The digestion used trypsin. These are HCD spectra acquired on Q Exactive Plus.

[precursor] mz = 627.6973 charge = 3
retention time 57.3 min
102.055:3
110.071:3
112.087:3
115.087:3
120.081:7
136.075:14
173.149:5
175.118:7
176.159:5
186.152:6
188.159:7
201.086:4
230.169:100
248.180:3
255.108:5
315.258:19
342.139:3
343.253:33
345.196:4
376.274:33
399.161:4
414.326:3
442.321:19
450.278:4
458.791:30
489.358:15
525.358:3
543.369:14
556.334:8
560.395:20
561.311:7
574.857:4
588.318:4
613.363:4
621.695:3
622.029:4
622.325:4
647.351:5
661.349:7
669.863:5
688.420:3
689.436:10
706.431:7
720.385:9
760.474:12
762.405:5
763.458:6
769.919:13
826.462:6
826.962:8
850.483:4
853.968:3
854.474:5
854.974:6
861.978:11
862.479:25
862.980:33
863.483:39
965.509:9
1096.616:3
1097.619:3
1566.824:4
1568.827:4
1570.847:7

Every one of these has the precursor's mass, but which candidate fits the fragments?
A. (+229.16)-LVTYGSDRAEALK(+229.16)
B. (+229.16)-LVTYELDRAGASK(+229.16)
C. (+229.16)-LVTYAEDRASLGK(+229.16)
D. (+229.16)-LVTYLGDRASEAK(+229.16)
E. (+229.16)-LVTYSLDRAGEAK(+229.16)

(+229.16)-LVTYGSDRAEALK(+229.16), choice A. Matched b and y ions: 18 for A, 8 for B, 8 for C, 8 for D and 8 for E.

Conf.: secure
Fragment ions: 230.17 = tag ion; 376.27 = y(1); 343.25 = b(1); 458.79 = y(6)^2; 560.40 = y(3); 442.32 = b(2); 315.26 = a(1); 489.36 = y(2); 543.37 = b(3); 136.08 = imm. Y; 769.92 = y(12)^2; 760.47 = y(5); 689.44 = y(4); 720.39 = y(11)^2; 965.51 = b(7); 661.35 = b(10)^2; 706.43 = b(4); 561.31 = b(8)^2; 763.46 = b(5); 669.86 = y(10)^2; 850.48 = b(6); 450.28 = y(6)-NH3^2; 622.03 = parent-H2O^3 iso1; 588.32 = b(9)-NH3^2; 201.09 = internal AE; 414.33 = a(2); 112.09 = imm. R-NH3; 621.70 = parent-H2O^3; 525.36 = b(3)-H2O; 102.06 = imm. E; 688.42 = b(4)-H2O